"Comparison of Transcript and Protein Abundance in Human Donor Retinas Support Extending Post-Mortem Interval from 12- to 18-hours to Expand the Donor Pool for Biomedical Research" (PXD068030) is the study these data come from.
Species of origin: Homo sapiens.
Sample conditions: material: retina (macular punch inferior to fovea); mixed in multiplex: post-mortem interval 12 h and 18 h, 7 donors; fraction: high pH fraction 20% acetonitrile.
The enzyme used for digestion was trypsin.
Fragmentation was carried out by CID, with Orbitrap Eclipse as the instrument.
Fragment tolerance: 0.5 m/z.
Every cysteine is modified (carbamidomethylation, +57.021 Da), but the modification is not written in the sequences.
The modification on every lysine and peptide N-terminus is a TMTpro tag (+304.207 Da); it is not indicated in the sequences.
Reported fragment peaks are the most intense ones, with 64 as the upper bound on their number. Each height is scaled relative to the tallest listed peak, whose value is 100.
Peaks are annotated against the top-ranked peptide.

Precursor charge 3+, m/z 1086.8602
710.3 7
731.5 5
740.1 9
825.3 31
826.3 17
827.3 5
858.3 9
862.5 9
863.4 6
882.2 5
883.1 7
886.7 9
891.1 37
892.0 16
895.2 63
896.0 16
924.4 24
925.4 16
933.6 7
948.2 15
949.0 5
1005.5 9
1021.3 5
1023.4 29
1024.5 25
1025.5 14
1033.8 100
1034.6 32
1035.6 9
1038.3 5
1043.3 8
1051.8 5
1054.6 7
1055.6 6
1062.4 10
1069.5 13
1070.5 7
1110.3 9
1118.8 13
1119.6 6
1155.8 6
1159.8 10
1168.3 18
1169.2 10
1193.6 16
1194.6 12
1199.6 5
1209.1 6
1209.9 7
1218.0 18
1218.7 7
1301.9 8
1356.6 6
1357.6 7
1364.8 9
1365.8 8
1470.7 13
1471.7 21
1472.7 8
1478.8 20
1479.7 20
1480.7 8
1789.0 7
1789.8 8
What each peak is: 710.3 y7, 825.3 y8, 924.4 y9, 1023.4 y10, 1193.6 y12, 1356.6 y13, 891.1 y17^2+, 948.2 y18^2+, 862.5 b5, 933.6 b6, 1364.8 b10, 1478.8 b11, 740.1 b11^2+, 1789.0 b14, 895.2 b14^2+, 1033.8 b16^2+, 1062.4 b17^2+, 1118.8 b18^2+, 1168.3 b19^2+, 1218.0 b20^2+, 1470.7 y14 or b25^2+, 826.3 y8 iso1, 863.4 b5 iso1, 925.4 y9 iso1, 1194.6 y12 iso1, 1365.8 b10 iso1, 1479.7 b11 iso1, 1789.8 b14 iso1
Proposed sequence: VTDIEATDTNNPNVNYGIVVDCGSSGSR
Certainty: 90%
Modifications: only the fixed ones | Calculated monoisotopic mass: 3257.5431 Da | Mass error: +4.8 ppm | Intensity explained: 62% | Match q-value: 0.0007 | Protein match: Ectonucleoside triphosphate diphosphohydrolase 4 (ENTPD4, Q9Y227) | Taxon: Homo sapiens | Order not shown by the fragments: V1-E5, T7-N10, P12-V14, C22-R28